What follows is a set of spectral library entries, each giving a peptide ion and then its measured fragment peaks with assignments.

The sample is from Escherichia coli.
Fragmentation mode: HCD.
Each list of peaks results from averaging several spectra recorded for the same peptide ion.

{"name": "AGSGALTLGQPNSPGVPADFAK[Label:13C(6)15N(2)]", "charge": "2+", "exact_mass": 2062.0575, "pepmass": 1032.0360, "msms": [
  {"mz": 90.095, "intensity": 20},
  {"mz": 101.071, "intensity": 9, "ion": "a2"},
  {"mz": 110.071, "intensity": 26},
  {"mz": 120.081, "intensity": 19, "ion": "imm. F"},
  {"mz": 129.102, "intensity": 16},
  {"mz": 136.075, "intensity": 19},
  {"mz": 137.116, "intensity": 21, "ion": "y1-H2O"},
  {"mz": 141.102, "intensity": 8},
  {"mz": 155.081, "intensity": 15},
  {"mz": 155.127, "intensity": 11, "ion": "y1"},
  {"mz": 159.091, "intensity": 11},
  {"mz": 167.081, "intensity": 9},
  {"mz": 169.097, "intensity": 10},
  {"mz": 169.133, "intensity": 6},
  {"mz": 175.118, "intensity": 7},
  {"mz": 185.127, "intensity": 14},
  {"mz": 187.144, "intensity": 9},
  {"mz": 197.128, "intensity": 13},
  {"mz": 200.139, "intensity": 6},
  {"mz": 212.102, "intensity": 12},
  {"mz": 213.087, "intensity": 8},
  {"mz": 215.084, "intensity": 13},
  {"mz": 216.097, "intensity": 8, "ion": "b3"},
  {"mz": 218.149, "intensity": 15},
  {"mz": 223.155, "intensity": 10},
  {"mz": 226.154, "intensity": 7},
  {"mz": 226.164, "intensity": 8, "ion": "y2"},
  {"mz": 228.134, "intensity": 13},
  {"mz": 251.150, "intensity": 7},
  {"mz": 255.108, "intensity": 7, "ion": "b4-H2O"},
  {"mz": 268.165, "intensity": 6, "ion": "internal VPA"},
  {"mz": 273.119, "intensity": 10, "ion": "b4"},
  {"mz": 281.124, "intensity": 6},
  {"mz": 284.123, "intensity": 41, "ion": "internal PAD"},
  {"mz": 286.175, "intensity": 6, "ion": "internal ALT"},
  {"mz": 316.162, "intensity": 6, "ion": "a5"},
  {"mz": 323.170, "intensity": 6},
  {"mz": 325.186, "intensity": 9, "ion": "internal GVPA"},
  {"mz": 326.145, "intensity": 12, "ion": "b5-H2O"},
  {"mz": 341.181, "intensity": 13, "ion": "internal SPGV"},
  {"mz": 344.156, "intensity": 12, "ion": "b5"},
  {"mz": 346.223, "intensity": 8},
  {"mz": 356.156, "intensity": 6, "ion": "internal NSPG"},
  {"mz": 373.232, "intensity": 15, "ion": "y3"},
  {"mz": 403.197, "intensity": 15},
  {"mz": 412.218, "intensity": 18},
  {"mz": 427.193, "intensity": 12, "ion": "internal QPNS"},
  {"mz": 429.245, "intensity": 7},
  {"mz": 430.228, "intensity": 20},
  {"mz": 431.192, "intensity": 15, "ion": "internal PADF"},
  {"mz": 439.229, "intensity": 11, "ion": "b6-H2O"},
  {"mz": 469.240, "intensity": 8},
  {"mz": 474.234, "intensity": 8},
  {"mz": 488.258, "intensity": 11, "ion": "y4"},
  {"mz": 502.229, "intensity": 15, "ion": "internal PADFA"},
  {"mz": 522.266, "intensity": 8},
  {"mz": 524.282, "intensity": 7},
  {"mz": 537.267, "intensity": 6, "ion": "internal PGVPAD"},
  {"mz": 540.277, "intensity": 15, "ion": "b7-H2O"},
  {"mz": 638.337, "intensity": 9, "ion": "y6-H2O"},
  {"mz": 656.348, "intensity": 100, "ion": "y6"},
  {"mz": 909.491, "intensity": 24, "ion": "y9"},
  {"mz": 996.523, "intensity": 6, "ion": "y10"},
  {"mz": 1207.618, "intensity": 14, "ion": "y12"}
]}
Probability correct: 0.99